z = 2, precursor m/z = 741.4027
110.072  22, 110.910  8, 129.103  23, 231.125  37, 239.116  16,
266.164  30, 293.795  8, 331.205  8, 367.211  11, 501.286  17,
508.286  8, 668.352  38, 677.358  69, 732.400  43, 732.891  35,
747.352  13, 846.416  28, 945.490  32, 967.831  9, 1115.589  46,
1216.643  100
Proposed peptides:
* KHTGLVVMDASAPR (99%)
PTMs: none | Formula: C63H108N20O19S | Calculated monoisotopic mass: 1480.7820 Da | Precursor mass error: +5.9 ppm | Backbone bonds with an ion: 7 of 13
Fragment ions: immonium H at 110.072, int. HT at 239.116, b2 at 266.164, b3 at 367.211, y5 at 501.286, y13-H2O++ at 668.352, y13++ at 677.358, precursor-H2O++ at 732.400, precursor-NH3++ at 732.891, y7 at 747.352, y8 at 846.416, y9 at 945.490, y11 at 1115.589, y12 at 1216.643

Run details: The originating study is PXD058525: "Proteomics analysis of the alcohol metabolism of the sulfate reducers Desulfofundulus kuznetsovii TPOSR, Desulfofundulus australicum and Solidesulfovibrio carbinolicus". The sample: material: cells; genotype: wild type; treatment: electron donor: ethanol; dose: 20 mM; medium: sulfate basal medium with cobalt and vitamin B12; time: mid-exponential phase. The protein sample was treated with trypsin for digestion. Fragment spectra were generated by HCD and measured on Orbitrap Exploris 480.